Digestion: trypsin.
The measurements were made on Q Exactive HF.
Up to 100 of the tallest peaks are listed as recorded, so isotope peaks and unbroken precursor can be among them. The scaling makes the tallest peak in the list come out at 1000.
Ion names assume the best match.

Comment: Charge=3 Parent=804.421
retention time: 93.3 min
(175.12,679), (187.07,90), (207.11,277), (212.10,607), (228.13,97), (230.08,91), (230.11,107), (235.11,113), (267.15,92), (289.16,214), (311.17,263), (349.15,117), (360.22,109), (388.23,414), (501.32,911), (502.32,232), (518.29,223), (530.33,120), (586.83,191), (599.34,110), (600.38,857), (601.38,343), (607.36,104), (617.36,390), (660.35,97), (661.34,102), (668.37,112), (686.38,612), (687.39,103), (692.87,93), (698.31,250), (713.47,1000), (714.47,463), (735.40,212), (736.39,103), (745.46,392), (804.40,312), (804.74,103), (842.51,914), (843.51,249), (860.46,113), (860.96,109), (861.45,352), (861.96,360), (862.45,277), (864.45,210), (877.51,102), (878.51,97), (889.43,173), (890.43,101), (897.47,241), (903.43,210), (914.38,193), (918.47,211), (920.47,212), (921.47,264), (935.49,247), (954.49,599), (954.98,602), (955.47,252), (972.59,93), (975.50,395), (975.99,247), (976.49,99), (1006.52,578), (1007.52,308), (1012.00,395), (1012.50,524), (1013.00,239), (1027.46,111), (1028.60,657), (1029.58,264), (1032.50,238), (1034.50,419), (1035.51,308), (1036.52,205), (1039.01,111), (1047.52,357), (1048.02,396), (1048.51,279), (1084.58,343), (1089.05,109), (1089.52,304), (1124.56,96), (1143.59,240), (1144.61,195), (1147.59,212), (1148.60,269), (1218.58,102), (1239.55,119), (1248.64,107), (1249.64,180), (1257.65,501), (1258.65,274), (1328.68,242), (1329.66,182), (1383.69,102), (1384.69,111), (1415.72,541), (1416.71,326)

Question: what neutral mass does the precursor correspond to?
That works out to 2410.241 Da: (m/z − 1.00728) × 3.

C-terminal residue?
Arginine, written R.

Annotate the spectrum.
mz,ion
175.12,y1
212.10,TAG-H2O internal
230.11,TAG internal
289.16,y2
311.17,PNV internal
388.23,y3
501.32,y4
502.32,y4 isotope
600.38,y5
668.37,b7-H2O
686.38,b7
687.39,b7 isotope
713.47,y6
842.51,y7
843.51,y7 isotope
897.47,b9
975.50,y18-NH3++
1028.60,y8
1257.65,y10
1258.65,y10 isotope
1328.68,y11
1383.69,b14
1384.69,b14 isotope
1415.72,y12
1416.71,y12 isotope

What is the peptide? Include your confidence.
- SKQTAGLPNVSANDWELVLVNR	90%

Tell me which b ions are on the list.
b7, b9 and b14.

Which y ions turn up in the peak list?
y1, y2, y3, y4, y5, y6, y7, y8, y10, y11 and y12.

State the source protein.
D-alanyl-D-alanine carboxypeptidase family protein (IGS65_008015, A0A0A8K896), residues 53 to 74 (shared; other genes: 1).